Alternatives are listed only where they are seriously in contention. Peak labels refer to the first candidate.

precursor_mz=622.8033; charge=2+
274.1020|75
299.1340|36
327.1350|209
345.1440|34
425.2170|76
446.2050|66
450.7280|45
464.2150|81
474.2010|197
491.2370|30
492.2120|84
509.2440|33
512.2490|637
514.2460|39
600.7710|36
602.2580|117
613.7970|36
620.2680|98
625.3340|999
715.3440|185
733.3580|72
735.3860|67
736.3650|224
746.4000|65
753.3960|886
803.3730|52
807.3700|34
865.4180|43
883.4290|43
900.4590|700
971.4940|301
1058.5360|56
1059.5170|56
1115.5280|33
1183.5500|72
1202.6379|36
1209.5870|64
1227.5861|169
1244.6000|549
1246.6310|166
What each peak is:
m/z 425.2170: y3 +SYR
m/z 512.2490: y4 +S
m/z 625.3340: y5 +L
m/z 753.3960: y6 +Q
m/z 900.4590: y7 +F
m/z 450.7280: y7^2+
m/z 971.4940: y8 +A
m/z 1058.5360: y9 +S
m/z 1115.5280: y10 +G
m/z 274.1020: b3 +EGS
m/z 345.1440: b4 +A
m/z 492.2120: b5 +F
m/z 620.2680: b6 +Q
m/z 733.3580: b7 +L
m/z 735.3860: y6-H2O
m/z 736.3650: y6-NH3
m/z 883.4290: y7-NH3
m/z 327.1350: b4-H2O
m/z 474.2010: b5-H2O
m/z 602.2580: b6-H2O
m/z 715.3440: b7-H2O
m/z 803.3730: b8-NH3
m/z 464.2150: a5
m/z 613.7970: precursor-H2O^2+
m/z 1244.6000: precursor
Best hit: EGSAFQLSSYR
Chance of being right: 99%
PTMs: none; Calculated mass: 1243.5833 Da; Mass error: +7.0 ppm; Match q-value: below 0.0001; Observed mass: 1243.592 Da

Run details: Taxon: Phytophthora nicotianae. Experimental condition: material: zoospore flagella membrane fraction; time: zoospore stage; medium: V8 liquid medium, then 2% water agar for 7 days, zoospores released in water; extract: membrane-enriched (Mem-PER), SDS-PAGE gel band in-gel tryptic digest. Digestion: trypsin. The instrument was timsTOF Pro.